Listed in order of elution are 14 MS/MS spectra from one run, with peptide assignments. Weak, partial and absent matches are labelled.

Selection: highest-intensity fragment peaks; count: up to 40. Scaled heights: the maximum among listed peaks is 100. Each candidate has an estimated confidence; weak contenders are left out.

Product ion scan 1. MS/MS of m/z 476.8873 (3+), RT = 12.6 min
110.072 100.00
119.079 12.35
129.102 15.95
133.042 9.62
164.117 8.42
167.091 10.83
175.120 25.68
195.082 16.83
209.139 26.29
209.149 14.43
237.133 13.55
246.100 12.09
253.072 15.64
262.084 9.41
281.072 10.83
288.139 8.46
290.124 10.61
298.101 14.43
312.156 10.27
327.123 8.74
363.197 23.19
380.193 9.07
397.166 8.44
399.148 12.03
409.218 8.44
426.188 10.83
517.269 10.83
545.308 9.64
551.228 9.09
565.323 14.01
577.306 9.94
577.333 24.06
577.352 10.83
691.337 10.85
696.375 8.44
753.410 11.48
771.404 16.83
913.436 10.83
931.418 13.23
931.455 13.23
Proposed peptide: TC(+57.02)HVC(+57.02)GHTLSTR
How sure: 99%
Ion assignments:
110.072 imm. H
175.120 y1
577.333 y5
363.197 y3
771.404 y7
298.101 internal C(+57.02)H
931.455 y8
399.148 b3
753.410 y7-H2O
913.436 y8-H2O
133.042 imm. C(cam)
262.084 b2
397.166 internal C(+57.02)HV
409.218 internal GHTL
696.375 y6-H2O

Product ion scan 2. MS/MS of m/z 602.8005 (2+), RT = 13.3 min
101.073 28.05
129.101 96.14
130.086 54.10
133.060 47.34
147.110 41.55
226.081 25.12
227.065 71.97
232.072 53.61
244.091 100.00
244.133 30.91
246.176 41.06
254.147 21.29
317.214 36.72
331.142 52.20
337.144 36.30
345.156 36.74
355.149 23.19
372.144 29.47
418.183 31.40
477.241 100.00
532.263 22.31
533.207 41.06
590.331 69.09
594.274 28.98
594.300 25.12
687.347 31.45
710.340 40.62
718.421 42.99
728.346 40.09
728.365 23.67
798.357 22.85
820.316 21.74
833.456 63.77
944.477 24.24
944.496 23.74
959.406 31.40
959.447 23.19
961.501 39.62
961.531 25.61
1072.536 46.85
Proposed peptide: DQQDKIC(+57.02)AVK
How sure: 99%
Ion assignments:
244.091 b2
477.241 y4
129.101 y1-H2O
227.065 b2-NH3
590.331 y5
833.456 y7
130.086 y1-NH3
232.072 internal C(+57.02)A
331.142 internal C(+57.02)AV
1072.536 y9-NH3
718.421 y6
147.110 y1
246.176 y2
710.340 b6-H2O
961.501 y8
345.156 internal IC(+57.02)A
317.214 y3
959.406 b8
372.144 b3
226.081 b2-H2O
594.300 precursor-NH3++
944.496 y8-NH3
728.365 b6

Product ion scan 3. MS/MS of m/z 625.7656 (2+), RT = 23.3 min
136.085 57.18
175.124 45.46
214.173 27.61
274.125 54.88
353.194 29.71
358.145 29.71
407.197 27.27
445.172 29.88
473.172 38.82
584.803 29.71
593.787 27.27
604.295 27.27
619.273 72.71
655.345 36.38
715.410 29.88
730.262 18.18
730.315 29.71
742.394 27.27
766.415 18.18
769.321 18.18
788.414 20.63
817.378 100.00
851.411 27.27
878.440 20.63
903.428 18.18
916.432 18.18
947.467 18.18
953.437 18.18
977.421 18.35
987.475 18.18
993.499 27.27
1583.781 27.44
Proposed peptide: IC(+57.02)C(+57.02)PTPDMEK
How sure: 90%
Ion assignments:
817.378 y7
619.273 y5
274.125 b2
473.172 internal PDME
407.197 y3
977.421 y8

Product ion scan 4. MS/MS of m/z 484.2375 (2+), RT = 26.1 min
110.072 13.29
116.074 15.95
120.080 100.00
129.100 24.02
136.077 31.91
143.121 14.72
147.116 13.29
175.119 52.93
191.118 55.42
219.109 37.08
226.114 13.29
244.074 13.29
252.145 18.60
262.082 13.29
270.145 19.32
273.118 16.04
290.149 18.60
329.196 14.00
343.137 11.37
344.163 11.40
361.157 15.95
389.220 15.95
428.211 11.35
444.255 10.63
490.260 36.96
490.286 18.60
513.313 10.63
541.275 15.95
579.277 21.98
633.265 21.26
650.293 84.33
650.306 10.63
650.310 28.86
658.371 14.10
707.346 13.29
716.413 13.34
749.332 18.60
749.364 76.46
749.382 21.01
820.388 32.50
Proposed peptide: FAVC(+57.02)TVDR
How sure: 99%
Ion assignments:
120.080 imm. F
650.293 y5
749.364 y6
191.118 a2
175.119 y1
219.109 b2
490.260 y4
820.388 y7
633.265 y5-NH3
290.149 y2
273.118 y2-NH3
361.157 internal VC(+57.02)T
389.220 y3

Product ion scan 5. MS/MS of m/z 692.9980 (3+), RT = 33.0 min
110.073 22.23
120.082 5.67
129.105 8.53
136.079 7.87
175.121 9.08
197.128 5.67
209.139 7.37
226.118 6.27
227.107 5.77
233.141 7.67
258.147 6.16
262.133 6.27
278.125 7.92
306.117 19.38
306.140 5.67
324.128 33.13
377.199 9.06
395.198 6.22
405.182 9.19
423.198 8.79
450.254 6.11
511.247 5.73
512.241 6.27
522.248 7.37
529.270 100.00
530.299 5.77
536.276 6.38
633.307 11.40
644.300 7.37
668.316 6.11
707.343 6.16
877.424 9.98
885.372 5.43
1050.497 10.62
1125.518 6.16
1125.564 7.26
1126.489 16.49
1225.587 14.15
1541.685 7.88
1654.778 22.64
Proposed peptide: EGHVLQTFDYSRDPQER
How sure: 90%
Ion assignments:
529.270 y4
324.128 b3
1654.778 y13
110.073 imm. H
306.117 b3-H2O
1050.497 y8
877.424 y14++
405.182 b4-H2O
175.121 y1
423.198 b4
1541.685 y12
136.079 imm. Y
644.300 y5
536.276 b5
226.118 internal PQ
512.241 y4-NH3
120.082 imm. F

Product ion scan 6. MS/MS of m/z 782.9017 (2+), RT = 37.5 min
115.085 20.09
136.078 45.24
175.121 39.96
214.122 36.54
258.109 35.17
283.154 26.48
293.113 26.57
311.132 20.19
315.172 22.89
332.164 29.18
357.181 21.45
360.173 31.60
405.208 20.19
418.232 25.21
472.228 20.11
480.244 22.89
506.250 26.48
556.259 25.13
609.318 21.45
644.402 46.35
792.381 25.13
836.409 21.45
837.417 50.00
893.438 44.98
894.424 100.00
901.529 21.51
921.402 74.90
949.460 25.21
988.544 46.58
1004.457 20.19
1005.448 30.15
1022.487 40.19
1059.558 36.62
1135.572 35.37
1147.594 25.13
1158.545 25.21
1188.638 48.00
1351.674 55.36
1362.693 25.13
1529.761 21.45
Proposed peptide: GRYEASQELLGSVR
How sure: 90%
Ion assignments:
921.402 b8
1351.674 y12
1188.638 y11
988.544 y9
644.402 y6
136.078 imm. Y
175.121 y1
360.173 b3-NH3
1147.594 b10

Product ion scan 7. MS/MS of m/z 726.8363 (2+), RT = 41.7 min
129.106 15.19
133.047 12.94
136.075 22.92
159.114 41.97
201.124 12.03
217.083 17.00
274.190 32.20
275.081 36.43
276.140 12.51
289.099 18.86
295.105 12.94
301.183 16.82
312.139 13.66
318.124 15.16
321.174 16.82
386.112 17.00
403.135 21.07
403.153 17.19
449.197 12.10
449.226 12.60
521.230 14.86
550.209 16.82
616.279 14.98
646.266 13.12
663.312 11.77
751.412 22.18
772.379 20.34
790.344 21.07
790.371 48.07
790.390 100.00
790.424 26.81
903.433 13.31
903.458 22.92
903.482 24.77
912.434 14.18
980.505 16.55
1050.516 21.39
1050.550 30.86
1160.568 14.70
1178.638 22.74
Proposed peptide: NC(+57.02)QFLPSGTLC(+57.02)R
How sure: 90%
Ion assignments:
790.390 y7
275.081 b2
1050.550 y9
903.482 y8
403.135 b3
772.379 y7-H2O
386.112 b3-NH3
550.209 b4
318.124 y2-NH3
616.279 internal PSGTLC(+57.02)
1160.568 y10-H2O
646.266 b5-NH3

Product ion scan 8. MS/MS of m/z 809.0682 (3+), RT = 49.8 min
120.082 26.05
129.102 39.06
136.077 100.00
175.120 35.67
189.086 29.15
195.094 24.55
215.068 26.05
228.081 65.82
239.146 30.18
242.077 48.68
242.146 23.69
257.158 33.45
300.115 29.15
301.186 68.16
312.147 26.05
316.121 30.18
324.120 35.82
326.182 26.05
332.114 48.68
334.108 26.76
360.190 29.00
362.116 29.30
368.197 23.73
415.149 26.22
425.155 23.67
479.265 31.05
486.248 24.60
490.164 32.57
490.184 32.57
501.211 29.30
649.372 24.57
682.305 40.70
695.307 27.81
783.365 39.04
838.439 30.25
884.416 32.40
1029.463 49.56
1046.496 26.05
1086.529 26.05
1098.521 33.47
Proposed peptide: KVC(+57.02)YTLTGYQIDVTTESQYR
How sure: 90%
Ion assignments:
136.077 imm. Y
682.305 y5
783.365 y6
175.120 y1
1098.521 y9
884.416 y7
1086.529 b9

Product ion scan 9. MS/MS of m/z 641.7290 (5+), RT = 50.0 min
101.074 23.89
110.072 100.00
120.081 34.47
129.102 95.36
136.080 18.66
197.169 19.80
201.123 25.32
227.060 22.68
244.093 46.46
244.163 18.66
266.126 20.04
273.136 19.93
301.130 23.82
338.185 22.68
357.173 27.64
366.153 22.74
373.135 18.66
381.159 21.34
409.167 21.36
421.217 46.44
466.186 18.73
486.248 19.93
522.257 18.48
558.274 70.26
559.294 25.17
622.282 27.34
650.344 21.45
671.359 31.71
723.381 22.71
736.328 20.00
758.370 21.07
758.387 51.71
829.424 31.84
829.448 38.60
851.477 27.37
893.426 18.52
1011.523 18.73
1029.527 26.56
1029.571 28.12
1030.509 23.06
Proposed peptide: KLM(+15.99)NFHQNLQDIKEDQLSLASIHYM(+15.99)R
How sure: 60%
Ion assignments:
110.072 imm. H
421.217 y3-CH4SO
120.081 imm. F
671.359 y5-CH4SO
622.282 y4
650.344 b5
893.426 y7

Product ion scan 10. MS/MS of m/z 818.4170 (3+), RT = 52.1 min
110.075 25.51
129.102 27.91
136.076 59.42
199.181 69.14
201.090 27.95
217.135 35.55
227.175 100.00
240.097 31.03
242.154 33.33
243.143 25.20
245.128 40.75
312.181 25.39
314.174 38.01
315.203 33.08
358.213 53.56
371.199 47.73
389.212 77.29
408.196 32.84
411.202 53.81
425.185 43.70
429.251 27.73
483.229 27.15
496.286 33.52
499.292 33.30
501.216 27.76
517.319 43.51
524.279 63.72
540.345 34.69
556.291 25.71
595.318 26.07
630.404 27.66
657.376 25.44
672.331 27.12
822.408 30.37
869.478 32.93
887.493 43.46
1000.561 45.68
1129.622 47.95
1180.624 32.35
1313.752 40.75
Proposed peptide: ATTHLPSGGPSPSGEEYPFIIAPK
How sure: 60%
Ion assignments:
524.279 b5
136.076 imm. Y
411.202 b4
496.286 a5
315.203 y3
822.408 b9
129.102 y1-H2O
595.318 y10-NH3++

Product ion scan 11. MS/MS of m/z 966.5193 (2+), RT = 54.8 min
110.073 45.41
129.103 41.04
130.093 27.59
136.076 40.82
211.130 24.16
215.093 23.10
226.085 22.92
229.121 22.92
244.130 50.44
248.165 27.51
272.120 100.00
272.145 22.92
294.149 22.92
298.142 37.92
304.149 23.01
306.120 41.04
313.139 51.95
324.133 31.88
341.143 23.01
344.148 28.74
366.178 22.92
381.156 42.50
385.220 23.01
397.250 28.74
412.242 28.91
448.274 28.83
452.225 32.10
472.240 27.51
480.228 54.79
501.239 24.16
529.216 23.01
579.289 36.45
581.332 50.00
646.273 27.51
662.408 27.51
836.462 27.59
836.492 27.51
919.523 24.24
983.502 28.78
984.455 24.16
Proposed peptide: DAHGVVIVFNADIPSHLK
How sure: 90%
Ion assignments:
480.228 b5
581.332 y5
110.073 imm. H
381.156 b4
129.103 y1-H2O
306.120 b3-H2O
579.289 b6
452.225 a5
324.133 b3
397.250 y3

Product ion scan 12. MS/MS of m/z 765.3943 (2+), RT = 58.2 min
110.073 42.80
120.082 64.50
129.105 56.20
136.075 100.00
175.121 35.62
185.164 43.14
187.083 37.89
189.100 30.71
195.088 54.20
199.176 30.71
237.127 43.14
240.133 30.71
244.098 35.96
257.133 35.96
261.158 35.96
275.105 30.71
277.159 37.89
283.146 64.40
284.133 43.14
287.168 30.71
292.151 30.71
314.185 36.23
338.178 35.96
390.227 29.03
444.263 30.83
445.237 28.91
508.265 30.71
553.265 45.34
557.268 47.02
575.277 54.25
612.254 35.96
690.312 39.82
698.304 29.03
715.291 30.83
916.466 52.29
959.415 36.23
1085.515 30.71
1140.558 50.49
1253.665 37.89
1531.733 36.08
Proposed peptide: LYLSHLLDEAAER
How sure: 98%
Ion assignments:
136.075 imm. Y
575.277 y5
916.466 y8
1140.558 y10
557.268 y5-H2O
110.073 imm. H
690.312 y6
277.159 b2
1253.665 y11
175.121 y1

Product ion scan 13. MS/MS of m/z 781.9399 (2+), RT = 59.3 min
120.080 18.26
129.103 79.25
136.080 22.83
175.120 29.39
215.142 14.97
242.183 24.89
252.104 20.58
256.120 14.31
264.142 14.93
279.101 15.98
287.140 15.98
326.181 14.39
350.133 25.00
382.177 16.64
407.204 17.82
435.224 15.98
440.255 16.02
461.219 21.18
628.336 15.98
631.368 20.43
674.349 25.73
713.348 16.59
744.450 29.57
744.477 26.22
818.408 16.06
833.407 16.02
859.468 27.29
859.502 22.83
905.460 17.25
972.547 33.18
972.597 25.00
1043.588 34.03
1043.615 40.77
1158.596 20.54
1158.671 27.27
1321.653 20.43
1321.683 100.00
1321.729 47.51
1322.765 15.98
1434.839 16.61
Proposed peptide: KIYDALDITLIER
How sure: 99%
Ion assignments:
1321.683 y11
1043.588 y9
972.547 y8
744.450 y6
175.120 y1
859.468 y7
350.133 internal YDA
242.183 b2
631.368 y5

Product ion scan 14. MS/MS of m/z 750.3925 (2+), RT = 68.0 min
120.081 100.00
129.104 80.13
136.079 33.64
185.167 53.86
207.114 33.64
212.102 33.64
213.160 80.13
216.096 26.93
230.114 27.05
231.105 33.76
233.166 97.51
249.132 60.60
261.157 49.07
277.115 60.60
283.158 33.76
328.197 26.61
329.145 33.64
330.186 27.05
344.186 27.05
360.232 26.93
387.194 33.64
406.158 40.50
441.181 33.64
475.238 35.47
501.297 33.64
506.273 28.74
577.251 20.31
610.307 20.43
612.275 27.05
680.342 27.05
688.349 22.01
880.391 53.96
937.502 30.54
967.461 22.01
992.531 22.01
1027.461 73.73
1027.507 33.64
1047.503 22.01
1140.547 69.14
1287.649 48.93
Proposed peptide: VLFLFEFEEQAK
How sure: 90%
Ion assignments:
120.081 imm. F
213.160 b2
1027.461 y8
1140.547 y9
880.391 y7
185.167 a2
1287.649 y10
406.158 internal EFE
329.145 internal EQA
360.232 b3
328.197 y3-H2O

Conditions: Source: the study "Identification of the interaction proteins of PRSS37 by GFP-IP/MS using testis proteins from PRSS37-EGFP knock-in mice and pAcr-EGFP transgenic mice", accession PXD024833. This sample is of Mus musculus origin. The sample: material: testis; genotype: PRSS37-EGFP knock-in heterozygous; extract: anti-GFP immunoprecipitation. Proteolysis was carried out with trypsin. Run on TripleTOF 5600.